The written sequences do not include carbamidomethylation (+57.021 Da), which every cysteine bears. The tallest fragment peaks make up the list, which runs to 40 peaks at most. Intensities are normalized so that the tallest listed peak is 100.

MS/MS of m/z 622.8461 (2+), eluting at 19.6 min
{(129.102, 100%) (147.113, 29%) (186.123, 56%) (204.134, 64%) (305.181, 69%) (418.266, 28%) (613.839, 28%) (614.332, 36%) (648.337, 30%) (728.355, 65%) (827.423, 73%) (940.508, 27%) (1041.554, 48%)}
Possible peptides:
- RDDEVIVLTGK (confident, 99%)
PTMs: none | Elemental formula: C53H93N15O19 | Calculated monoisotopic mass: 1243.6772 Da | Backbone bonds with an ion: 5 of 10 | Protein: Large ribosomal subunit protein uL24 (rplX, P60625) | Location: 7-17 | Observed mass: 1243.678 Da | Residues whose order the peaks leave open: R1-I6
Matched peaks: 129.102 y1-H2O; 147.113 y1; 186.123 y2-H2O; 204.134 y2; 305.181 y3; 418.266 y4; 613.839 parent-H2O 2+; 614.332 parent-NH3 2+; 728.355 b6; 827.423 b7; 940.508 b8; 1041.554 b9

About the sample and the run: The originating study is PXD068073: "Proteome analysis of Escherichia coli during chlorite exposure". The specimen is from Escherichia coli. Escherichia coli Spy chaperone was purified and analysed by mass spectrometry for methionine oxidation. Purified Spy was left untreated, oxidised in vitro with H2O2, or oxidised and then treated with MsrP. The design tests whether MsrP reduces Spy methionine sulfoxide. Digestion: trypsin. Spectra were acquired on Orbitrap Astral.